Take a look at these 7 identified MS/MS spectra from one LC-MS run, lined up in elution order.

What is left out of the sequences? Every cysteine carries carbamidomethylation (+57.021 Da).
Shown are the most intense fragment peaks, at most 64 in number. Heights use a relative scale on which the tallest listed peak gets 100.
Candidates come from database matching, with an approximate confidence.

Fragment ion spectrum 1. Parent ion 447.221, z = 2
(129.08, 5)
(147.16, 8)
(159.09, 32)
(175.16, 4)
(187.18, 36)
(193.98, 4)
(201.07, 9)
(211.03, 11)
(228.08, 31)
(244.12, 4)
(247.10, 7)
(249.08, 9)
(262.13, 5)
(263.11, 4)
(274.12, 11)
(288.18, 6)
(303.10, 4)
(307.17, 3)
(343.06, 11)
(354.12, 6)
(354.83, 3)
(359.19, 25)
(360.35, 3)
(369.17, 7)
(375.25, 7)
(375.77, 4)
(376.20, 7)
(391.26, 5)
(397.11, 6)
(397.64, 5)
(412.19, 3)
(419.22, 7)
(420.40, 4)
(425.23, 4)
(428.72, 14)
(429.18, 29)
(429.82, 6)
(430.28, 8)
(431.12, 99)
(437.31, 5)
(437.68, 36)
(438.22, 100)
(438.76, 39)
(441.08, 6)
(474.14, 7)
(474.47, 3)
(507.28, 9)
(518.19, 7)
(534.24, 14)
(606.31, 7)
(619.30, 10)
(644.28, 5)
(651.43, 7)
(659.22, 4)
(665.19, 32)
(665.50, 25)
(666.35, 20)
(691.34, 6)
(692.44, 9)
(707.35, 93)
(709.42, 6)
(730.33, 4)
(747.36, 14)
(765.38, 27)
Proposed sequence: SVTVMNDK
Match probability: 99%
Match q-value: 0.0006 | From protein: Calmodulin (AB1Y20_003034, A0AB34JAQ5) | Species: Prymnesium parvum
What each peak is:
(129.08, 5) "?"
(147.16, 8) "y1"
(159.09, 32) "a2"
(175.16, 4) "?"
(187.18, 36) "b2"
(193.98, 4) "?"
(201.07, 9) "?"
(211.03, 11) "?"
(228.08, 31) "?"
(244.12, 4) "y2-H2O"
(247.10, 7) "?"
(249.08, 9) "?"
(262.13, 5) "y2"
(263.11, 4) "?"
(274.12, 11) "?"
(288.18, 6) "b3"
(303.10, 4) "?"
(307.17, 3) "?"
(343.06, 11) "?"
(354.12, 6) "?"
(354.83, 3) "?"
(359.19, 25) "y3-NH3 or a4"
(360.35, 3) "?"
(369.17, 7) "b4-H2O"
(375.25, 7) "?"
(375.77, 4) "?"
(376.20, 7) "?"
(391.26, 5) "?"
(397.11, 6) "?"
(397.64, 5) "?"
(412.19, 3) "?"
(419.22, 7) "?"
(420.40, 4) "?"
(425.23, 4) "?"
(428.72, 14) "?"
(429.18, 29) "?"
(429.82, 6) "?"
(430.28, 8) "?"
(431.12, 99) "?"
(437.31, 5) "?"
(437.68, 36) "?"
(438.22, 100) "prec-H2O²⁺"
(438.76, 39) "?"
(441.08, 6) "?"
(474.14, 7) "?"
(474.47, 3) "?"
(507.28, 9) "y4"
(518.19, 7) "b5"
(534.24, 14) "?"
(606.31, 7) "y5"
(619.30, 10) "?"
(644.28, 5) "?"
(651.43, 7) "?"
(659.22, 4) "?"
(665.19, 32) "?"
(665.50, 25) "?"
(666.35, 20) "?"
(691.34, 6) "?"
(692.44, 9) "?"
(707.35, 93) "y6"
(709.42, 6) "?"
(730.33, 4) "b7-NH3"
(747.36, 14) "b7"
(765.38, 27) "?"

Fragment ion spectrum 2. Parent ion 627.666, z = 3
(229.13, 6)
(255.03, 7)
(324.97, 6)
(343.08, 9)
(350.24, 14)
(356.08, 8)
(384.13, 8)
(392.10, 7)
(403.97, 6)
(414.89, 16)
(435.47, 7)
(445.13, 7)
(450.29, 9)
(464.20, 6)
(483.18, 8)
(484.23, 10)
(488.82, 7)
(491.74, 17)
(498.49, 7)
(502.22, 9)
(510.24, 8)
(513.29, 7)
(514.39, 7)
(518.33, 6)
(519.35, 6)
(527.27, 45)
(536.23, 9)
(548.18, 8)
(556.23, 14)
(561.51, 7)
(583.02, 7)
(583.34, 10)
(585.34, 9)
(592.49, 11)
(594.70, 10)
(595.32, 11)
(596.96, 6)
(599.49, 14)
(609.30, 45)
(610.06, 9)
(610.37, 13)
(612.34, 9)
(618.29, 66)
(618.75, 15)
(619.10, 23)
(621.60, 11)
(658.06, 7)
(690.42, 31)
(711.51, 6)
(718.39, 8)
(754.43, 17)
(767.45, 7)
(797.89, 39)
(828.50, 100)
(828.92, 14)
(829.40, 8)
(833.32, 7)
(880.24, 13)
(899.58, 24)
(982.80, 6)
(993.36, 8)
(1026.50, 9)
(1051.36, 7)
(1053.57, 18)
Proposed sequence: ASQSQRPQVAPLQSQGAK
Match probability: 90%
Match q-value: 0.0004 | From protein: histidine kinase (AB1Y20_005462, A0AB34J6B6) | Species: Prymnesium parvum
What each peak is:
(229.13, 6) "?"
(255.03, 7) "?"
(324.97, 6) "?"
(343.08, 9) "?"
(350.24, 14) "?"
(356.08, 8) "?"
(384.13, 8) "?"
(392.10, 7) "?"
(403.97, 6) "?"
(414.89, 16) "y8²⁺"
(435.47, 7) "?"
(445.13, 7) "?"
(450.29, 9) "y9²⁺"
(464.20, 6) "?"
(483.18, 8) "?"
(484.23, 10) "b5-H2O"
(488.82, 7) "?"
(491.74, 17) "b9²⁺"
(498.49, 7) "?"
(502.22, 9) "b5"
(510.24, 8) "?"
(513.29, 7) "?"
(514.39, 7) "?"
(518.33, 6) "b10-H2O²⁺"
(519.35, 6) "?"
(527.27, 45) "b10²⁺"
(536.23, 9) "?"
(548.18, 8) "?"
(556.23, 14) "?"
(561.51, 7) "?"
(583.02, 7) "?"
(583.34, 10) "?"
(585.34, 9) "?"
(592.49, 11) "?"
(594.70, 10) "?"
(595.32, 11) "?"
(596.96, 6) "?"
(599.49, 14) "?"
(609.30, 45) "?"
(610.06, 9) "?"
(610.37, 13) "?"
(612.34, 9) "y12²⁺"
(618.29, 66) "y6"
(618.75, 15) "?"
(619.10, 23) "?"
(621.60, 11) "?"
(658.06, 7) "?"
(690.42, 31) "y13²⁺"
(711.51, 6) "?"
(718.39, 8) "?"
(754.43, 17) "y14²⁺"
(767.45, 7) "?"
(797.89, 39) "y15²⁺"
(828.50, 100) "y8"
(828.92, 14) "?"
(829.40, 8) "?"
(833.32, 7) "?"
(880.24, 13) "?"
(899.58, 24) "y9"
(982.80, 6) "?"
(993.36, 8) "?"
(1026.50, 9) "?"
(1051.36, 7) "?"
(1053.57, 18) "b10"

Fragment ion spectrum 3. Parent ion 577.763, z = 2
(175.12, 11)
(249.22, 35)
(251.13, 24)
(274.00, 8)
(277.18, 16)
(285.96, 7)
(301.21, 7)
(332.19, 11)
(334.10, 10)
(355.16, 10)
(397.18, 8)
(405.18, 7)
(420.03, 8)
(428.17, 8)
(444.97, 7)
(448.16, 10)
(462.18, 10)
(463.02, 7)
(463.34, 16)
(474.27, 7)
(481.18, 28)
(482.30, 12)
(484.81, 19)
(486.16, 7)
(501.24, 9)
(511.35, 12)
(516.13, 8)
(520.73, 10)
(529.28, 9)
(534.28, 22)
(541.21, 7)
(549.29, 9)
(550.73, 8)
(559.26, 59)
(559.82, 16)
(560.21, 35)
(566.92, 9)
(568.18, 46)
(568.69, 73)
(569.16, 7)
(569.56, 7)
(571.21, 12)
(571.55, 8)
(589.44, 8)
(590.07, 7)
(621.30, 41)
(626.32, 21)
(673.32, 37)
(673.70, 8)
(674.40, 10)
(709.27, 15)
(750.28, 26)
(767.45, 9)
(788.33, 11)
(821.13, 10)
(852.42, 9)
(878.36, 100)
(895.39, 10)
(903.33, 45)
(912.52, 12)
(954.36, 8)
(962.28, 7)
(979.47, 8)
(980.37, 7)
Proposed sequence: YLGAESACQR
Match probability: 99%
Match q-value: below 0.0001 | From protein: GDP-mannose 4,6-dehydratase (AB1Y20_003405, A0AB34JEV0) | Species: Prymnesium parvum
What each peak is:
(175.12, 11) "y1"
(249.22, 35) "a2"
(251.13, 24) "?"
(274.00, 8) "?"
(277.18, 16) "b2"
(285.96, 7) "?"
(301.21, 7) "?"
(332.19, 11) "?"
(334.10, 10) "b3"
(355.16, 10) "?"
(397.18, 8) "?"
(405.18, 7) "b4"
(420.03, 8) "?"
(428.17, 8) "?"
(444.97, 7) "?"
(448.16, 10) "?"
(462.18, 10) "?"
(463.02, 7) "?"
(463.34, 16) "y3"
(474.27, 7) "?"
(481.18, 28) "?"
(482.30, 12) "?"
(484.81, 19) "?"
(486.16, 7) "?"
(501.24, 9) "?"
(511.35, 12) "?"
(516.13, 8) "?"
(520.73, 10) "?"
(529.28, 9) "?"
(534.28, 22) "y4 or b5"
(541.21, 7) "?"
(549.29, 9) "?"
(550.73, 8) "?"
(559.26, 59) "?"
(559.82, 16) "?"
(560.21, 35) "?"
(566.92, 9) "?"
(568.18, 46) "?"
(568.69, 73) "prec-H2O²⁺"
(569.16, 7) "?"
(569.56, 7) "?"
(571.21, 12) "?"
(571.55, 8) "?"
(589.44, 8) "?"
(590.07, 7) "?"
(621.30, 41) "y5"
(626.32, 21) "?"
(673.32, 37) "?"
(673.70, 8) "?"
(674.40, 10) "?"
(709.27, 15) "?"
(750.28, 26) "y6"
(767.45, 9) "?"
(788.33, 11) "?"
(821.13, 10) "?"
(852.42, 9) "b8"
(878.36, 100) "y8"
(895.39, 10) "?"
(903.33, 45) "?"
(912.52, 12) "?"
(954.36, 8) "?"
(962.28, 7) "b9-H2O"
(979.47, 8) "?"
(980.37, 7) "?"

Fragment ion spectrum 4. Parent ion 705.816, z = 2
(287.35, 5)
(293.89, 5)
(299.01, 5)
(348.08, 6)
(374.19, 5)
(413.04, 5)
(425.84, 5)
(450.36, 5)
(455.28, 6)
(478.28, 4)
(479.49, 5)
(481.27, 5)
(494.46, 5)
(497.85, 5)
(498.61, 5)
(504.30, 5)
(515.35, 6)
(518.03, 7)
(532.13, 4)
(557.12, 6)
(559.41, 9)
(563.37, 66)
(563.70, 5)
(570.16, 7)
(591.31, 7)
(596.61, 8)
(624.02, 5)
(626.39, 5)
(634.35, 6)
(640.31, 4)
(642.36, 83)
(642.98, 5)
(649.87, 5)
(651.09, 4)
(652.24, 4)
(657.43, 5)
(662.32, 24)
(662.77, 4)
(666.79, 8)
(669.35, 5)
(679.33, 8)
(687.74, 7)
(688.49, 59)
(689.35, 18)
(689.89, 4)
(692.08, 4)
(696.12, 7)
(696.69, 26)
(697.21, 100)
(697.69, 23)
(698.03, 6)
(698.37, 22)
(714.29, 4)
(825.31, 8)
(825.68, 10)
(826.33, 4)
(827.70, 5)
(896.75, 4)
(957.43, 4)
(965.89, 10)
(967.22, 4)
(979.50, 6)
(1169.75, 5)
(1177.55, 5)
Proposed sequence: LESNAAQPDYM[Oxidation]R
Match probability: 90%
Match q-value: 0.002 | From protein: Threonine dehydratase (AB1Y20_008456, A0AB34IQD1) | Species: Prymnesium parvum
What each peak is:
(287.35, 5) "?"
(293.89, 5) "?"
(299.01, 5) "?"
(348.08, 6) "?"
(374.19, 5) "?"
(413.04, 5) "?"
(425.84, 5) "?"
(450.36, 5) "?"
(455.28, 6) "?"
(478.28, 4) "?"
(479.49, 5) "?"
(481.27, 5) "?"
(494.46, 5) "?"
(497.85, 5) "?"
(498.61, 5) "?"
(504.30, 5) "?"
(515.35, 6) "b5"
(518.03, 7) "?"
(532.13, 4) "?"
(557.12, 6) "?"
(559.41, 9) "?"
(563.37, 66) "?"
(563.70, 5) "?"
(570.16, 7) "?"
(591.31, 7) "?"
(596.61, 8) "?"
(624.02, 5) "?"
(626.39, 5) "?"
(634.35, 6) "?"
(640.31, 4) "?"
(642.36, 83) "?"
(642.98, 5) "?"
(649.87, 5) "?"
(651.09, 4) "?"
(652.24, 4) "?"
(657.43, 5) "?"
(662.32, 24) "?"
(662.77, 4) "?"
(666.79, 8) "?"
(669.35, 5) "?"
(679.33, 8) "y5-H2O"
(687.74, 7) "?"
(688.49, 59) "?"
(689.35, 18) "?"
(689.89, 4) "?"
(692.08, 4) "?"
(696.12, 7) "?"
(696.69, 26) "?"
(697.21, 100) "prec-H2O²⁺"
(697.69, 23) "?"
(698.03, 6) "?"
(698.37, 22) "?"
(714.29, 4) "?"
(825.31, 8) "?"
(825.68, 10) "y6"
(826.33, 4) "?"
(827.70, 5) "?"
(896.75, 4) "?"
(957.43, 4) "?"
(965.89, 10) "?"
(967.22, 4) "?"
(979.50, 6) "?"
(1169.75, 5) "?"
(1177.55, 5) "?"

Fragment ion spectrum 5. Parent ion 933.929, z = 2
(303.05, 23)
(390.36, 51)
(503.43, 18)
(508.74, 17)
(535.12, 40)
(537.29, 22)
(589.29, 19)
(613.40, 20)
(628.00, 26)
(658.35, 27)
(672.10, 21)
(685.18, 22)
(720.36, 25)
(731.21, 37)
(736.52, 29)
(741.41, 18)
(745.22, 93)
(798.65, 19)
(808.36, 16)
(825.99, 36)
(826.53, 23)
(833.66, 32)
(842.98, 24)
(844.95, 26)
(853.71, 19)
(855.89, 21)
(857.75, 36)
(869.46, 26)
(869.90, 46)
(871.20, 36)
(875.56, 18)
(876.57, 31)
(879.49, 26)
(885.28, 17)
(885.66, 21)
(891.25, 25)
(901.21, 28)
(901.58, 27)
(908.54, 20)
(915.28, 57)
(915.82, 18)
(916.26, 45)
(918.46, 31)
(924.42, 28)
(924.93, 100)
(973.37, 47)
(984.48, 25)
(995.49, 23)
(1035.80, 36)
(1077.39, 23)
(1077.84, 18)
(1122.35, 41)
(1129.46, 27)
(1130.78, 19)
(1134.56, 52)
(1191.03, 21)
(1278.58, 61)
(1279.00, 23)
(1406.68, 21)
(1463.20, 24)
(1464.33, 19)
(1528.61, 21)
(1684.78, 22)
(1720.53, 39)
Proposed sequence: GASTSGQGSGGGSMGNALSGVK
Match probability: 99%
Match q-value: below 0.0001 | From protein: Peptide-methionine (R)-S-oxide reductase (AB1Y20_018861, A0AB34JTB8) | Species: Prymnesium parvum
What each peak is:
(303.05, 23) "y3"
(390.36, 51) "y4"
(503.43, 18) "y5"
(508.74, 17) "?"
(535.12, 40) "?"
(537.29, 22) "?"
(589.29, 19) "b7"
(613.40, 20) "?"
(628.00, 26) "?"
(658.35, 27) "?"
(672.10, 21) "?"
(685.18, 22) "?"
(720.36, 25) "?"
(731.21, 37) "?"
(736.52, 29) "?"
(741.41, 18) "?"
(745.22, 93) "y8"
(798.65, 19) "?"
(808.36, 16) "?"
(825.99, 36) "?"
(826.53, 23) "y19²⁺"
(833.66, 32) "?"
(842.98, 24) "?"
(844.95, 26) "?"
(853.71, 19) "?"
(855.89, 21) "?"
(857.75, 36) "?"
(869.46, 26) "?"
(869.90, 46) "y20²⁺"
(871.20, 36) "?"
(875.56, 18) "?"
(876.57, 31) "y9"
(879.49, 26) "?"
(885.28, 17) "?"
(885.66, 21) "?"
(891.25, 25) "?"
(901.21, 28) "?"
(901.58, 27) "?"
(908.54, 20) "?"
(915.28, 57) "?"
(915.82, 18) "?"
(916.26, 45) "?"
(918.46, 31) "?"
(924.42, 28) "?"
(924.93, 100) "prec-H2O²⁺"
(973.37, 47) "b13-H2O"
(984.48, 25) "?"
(995.49, 23) "?"
(1035.80, 36) "?"
(1077.39, 23) "y12"
(1077.84, 18) "?"
(1122.35, 41) "b14"
(1129.46, 27) "?"
(1130.78, 19) "?"
(1134.56, 52) "y13"
(1191.03, 21) "?"
(1278.58, 61) "y15"
(1279.00, 23) "?"
(1406.68, 21) "y16"
(1463.20, 24) "?"
(1464.33, 19) "?"
(1528.61, 21) "?"
(1684.78, 22) "?"
(1720.53, 39) "b21"

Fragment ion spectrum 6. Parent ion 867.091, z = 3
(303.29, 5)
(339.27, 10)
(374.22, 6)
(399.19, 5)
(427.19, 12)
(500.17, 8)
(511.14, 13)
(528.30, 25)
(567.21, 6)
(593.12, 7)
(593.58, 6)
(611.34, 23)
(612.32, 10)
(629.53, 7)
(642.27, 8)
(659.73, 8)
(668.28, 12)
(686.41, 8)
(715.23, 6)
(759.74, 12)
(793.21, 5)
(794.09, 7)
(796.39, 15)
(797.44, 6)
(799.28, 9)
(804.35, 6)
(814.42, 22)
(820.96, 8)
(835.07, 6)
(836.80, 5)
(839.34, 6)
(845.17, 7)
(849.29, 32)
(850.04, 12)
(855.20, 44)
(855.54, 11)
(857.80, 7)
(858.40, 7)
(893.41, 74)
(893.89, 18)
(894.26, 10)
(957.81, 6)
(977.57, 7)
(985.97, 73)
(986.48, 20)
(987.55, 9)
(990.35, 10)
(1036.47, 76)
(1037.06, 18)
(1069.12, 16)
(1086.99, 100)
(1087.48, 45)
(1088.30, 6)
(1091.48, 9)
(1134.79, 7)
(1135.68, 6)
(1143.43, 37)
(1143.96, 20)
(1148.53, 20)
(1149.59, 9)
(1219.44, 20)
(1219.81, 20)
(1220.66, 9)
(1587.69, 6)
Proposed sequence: GGAQLTTGQPAVSTGSTAEAEGERPAR
Match probability: 90%
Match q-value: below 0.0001 | From protein: Uncharacterized protein (AB1Y20_002960, A0AB34JBU8) | Species: Prymnesium parvum
What each peak is:
(303.29, 5) "?"
(339.27, 10) "?"
(374.22, 6) "?"
(399.19, 5) "?"
(427.19, 12) "b5"
(500.17, 8) "?"
(511.14, 13) "b6-NH3"
(528.30, 25) "b6"
(567.21, 6) "?"
(593.12, 7) "?"
(593.58, 6) "?"
(611.34, 23) "b7-H2O or y5-NH3"
(612.32, 10) "?"
(629.53, 7) "b7"
(642.27, 8) "?"
(659.73, 8) "?"
(668.28, 12) "b8-H2O or y6-NH3"
(686.41, 8) "b8"
(715.23, 6) "?"
(759.74, 12) "y15²⁺"
(793.21, 5) "?"
(794.09, 7) "?"
(796.39, 15) "b9-H2O or y7-H2O"
(797.44, 6) "?"
(799.28, 9) "?"
(804.35, 6) "?"
(814.42, 22) "y7 or b9"
(820.96, 8) "?"
(835.07, 6) "?"
(836.80, 5) "?"
(839.34, 6) "?"
(845.17, 7) "y17²⁺"
(849.29, 32) "b19-H2O²⁺"
(850.04, 12) "?"
(855.20, 44) "?"
(855.54, 11) "?"
(857.80, 7) "b19²⁺"
(858.40, 7) "?"
(893.41, 74) "y18²⁺ or b20²⁺"
(893.89, 18) "?"
(894.26, 10) "?"
(957.81, 6) "?"
(977.57, 7) "?"
(985.97, 73) "y20²⁺"
(986.48, 20) "?"
(987.55, 9) "?"
(990.35, 10) "?"
(1036.47, 76) "y21²⁺"
(1037.06, 18) "?"
(1069.12, 16) "?"
(1086.99, 100) "y22²⁺"
(1087.48, 45) "?"
(1088.30, 6) "?"
(1091.48, 9) "?"
(1134.79, 7) "y23-H2O²⁺"
(1135.68, 6) "?"
(1143.43, 37) "y23²⁺"
(1143.96, 20) "?"
(1148.53, 20) "?"
(1149.59, 9) "?"
(1219.44, 20) "?"
(1219.81, 20) "?"
(1220.66, 9) "?"
(1587.69, 6) "?"

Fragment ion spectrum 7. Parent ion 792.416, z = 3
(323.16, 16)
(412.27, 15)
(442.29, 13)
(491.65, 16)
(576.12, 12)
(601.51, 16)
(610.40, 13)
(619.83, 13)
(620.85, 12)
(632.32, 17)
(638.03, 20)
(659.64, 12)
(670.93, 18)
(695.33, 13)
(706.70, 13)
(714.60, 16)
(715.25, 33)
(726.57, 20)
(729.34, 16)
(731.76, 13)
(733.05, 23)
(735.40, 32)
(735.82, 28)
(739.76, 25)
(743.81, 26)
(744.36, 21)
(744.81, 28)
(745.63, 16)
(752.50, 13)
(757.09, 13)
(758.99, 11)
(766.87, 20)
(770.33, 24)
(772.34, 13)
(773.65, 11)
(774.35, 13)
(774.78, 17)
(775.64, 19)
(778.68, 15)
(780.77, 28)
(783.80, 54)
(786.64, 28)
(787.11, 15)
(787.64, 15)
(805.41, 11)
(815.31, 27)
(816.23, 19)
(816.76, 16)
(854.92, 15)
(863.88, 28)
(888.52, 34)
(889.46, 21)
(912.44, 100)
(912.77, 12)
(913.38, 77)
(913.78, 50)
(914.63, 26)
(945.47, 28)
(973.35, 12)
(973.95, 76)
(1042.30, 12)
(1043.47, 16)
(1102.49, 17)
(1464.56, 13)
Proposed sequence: TASGIGYHTPGPPVKPTPTNLNR
Match probability: 90%
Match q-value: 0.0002 | From protein: Cation-transporting P-type ATPase N-terminal domain-containing protein (AB1Y20_012742, A0AB34IM98) | Species: Prymnesium parvum
What each peak is:
(323.16, 16) "?"
(412.27, 15) "b5-H2O"
(442.29, 13) "?"
(491.65, 16) "?"
(576.12, 12) "y16³⁺"
(601.51, 16) "?"
(610.40, 13) "?"
(619.83, 13) "?"
(620.85, 12) "?"
(632.32, 17) "b7-H2O"
(638.03, 20) "?"
(659.64, 12) "?"
(670.93, 18) "?"
(695.33, 13) "?"
(706.70, 13) "?"
(714.60, 16) "y6"
(715.25, 33) "?"
(726.57, 20) "?"
(729.34, 16) "?"
(731.76, 13) "?"
(733.05, 23) "?"
(735.40, 32) "y21³⁺ or y14-H2O²⁺"
(735.82, 28) "?"
(739.76, 25) "?"
(743.81, 26) "?"
(744.36, 21) "?"
(744.81, 28) "y14²⁺"
(745.63, 16) "?"
(752.50, 13) "?"
(757.09, 13) "?"
(758.99, 11) "y22³⁺"
(766.87, 20) "?"
(770.33, 24) "?"
(772.34, 13) "?"
(773.65, 11) "?"
(774.35, 13) "?"
(774.78, 17) "?"
(775.64, 19) "?"
(778.68, 15) "?"
(780.77, 28) "b16²⁺"
(783.80, 54) "?"
(786.64, 28) "?"
(787.11, 15) "?"
(787.64, 15) "?"
(805.41, 11) "?"
(815.31, 27) "y7"
(816.23, 19) "?"
(816.76, 16) "?"
(854.92, 15) "?"
(863.88, 28) "y16²⁺"
(888.52, 34) "b9"
(889.46, 21) "b9+i"
(912.44, 100) "y8"
(912.77, 12) "?"
(913.38, 77) "?"
(913.78, 50) "?"
(914.63, 26) "?"
(945.47, 28) "y17²⁺"
(973.35, 12) "?"
(973.95, 76) "y18²⁺"
(1042.30, 12) "b11"
(1043.47, 16) "?"
(1102.49, 17) "y21²⁺"
(1464.56, 13) "?"

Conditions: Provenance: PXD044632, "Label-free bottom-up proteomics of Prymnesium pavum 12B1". Sample: Prymnesium parvum. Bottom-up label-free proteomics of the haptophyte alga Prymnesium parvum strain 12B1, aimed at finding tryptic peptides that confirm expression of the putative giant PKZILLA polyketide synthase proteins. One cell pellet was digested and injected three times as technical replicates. Conditions of this sample: strain: 12B1; material: lyophilized cell pellet; extract: tryptic peptides (urea/SDS lysate). Proteolysis was carried out with trypsin. Precursors were fragmented using CID; instrument: Orbitrap Fusion. Low-resolution MS/MS; allow 0.5 m/z on fragment masses.